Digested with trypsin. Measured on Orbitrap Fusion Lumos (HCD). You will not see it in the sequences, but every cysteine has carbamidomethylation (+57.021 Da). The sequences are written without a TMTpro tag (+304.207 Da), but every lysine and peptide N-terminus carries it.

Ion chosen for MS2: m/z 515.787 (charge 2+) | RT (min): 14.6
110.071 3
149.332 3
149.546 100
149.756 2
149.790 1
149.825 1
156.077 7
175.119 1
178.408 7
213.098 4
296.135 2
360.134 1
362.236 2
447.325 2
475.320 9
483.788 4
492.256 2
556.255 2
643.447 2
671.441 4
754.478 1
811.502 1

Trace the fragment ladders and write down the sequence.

The uncharged mass of the precursor at m/z 515.787 (2+) is 1029.559 Da.

y ladder from the C-terminus, baseline water + proton = 19.018:
y1 156.077: +137.059 = H
y2 213.098: +57.021 = G
y3 360.134: +147.036 = M(+15.99)
y5 556.255: +196.121 = a gap that could be P + V
From the last y ion to the intact peptide (MH+): 474.31 = a gap that could be A + V, or G + L/I, after taking off the terminal +304.21

In the b series, reading runs from the N-terminus and begins at a proton (1.007):
b1 362.236: +361.229 = G with the terminal +304.21
b2 475.320: +113.084 = L/I
b4 671.441: +196.121 = a gap that could be P + V
MH+ minus water minus the last b ion: 341.12 = an unassigned stretch

What the steps support is GL<gap 196.121>M(ox)GH; they leave the rest open. L = Leu or Ile.

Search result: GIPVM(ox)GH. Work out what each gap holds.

196.121 = PV (calculated 196.121)
Total: 1029.560 Da calculated, 1029.559 Da from the precursor.

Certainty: high
Peak annotations: {"immonium H": 110.071, "y1": 156.077, "y2": 213.098, "y3-CH4SO": 296.135, "y3": 360.134, "b1": 362.236, "a2": 447.325, "b2": 475.320, "prec-CH4SO(2+)": 483.788, "y5-CH4SO": 492.256, "y5": 556.255, "a4": 643.447, "b4": 671.441, "b5-CH4SO": 754.478, "b6-CH4SO": 811.502}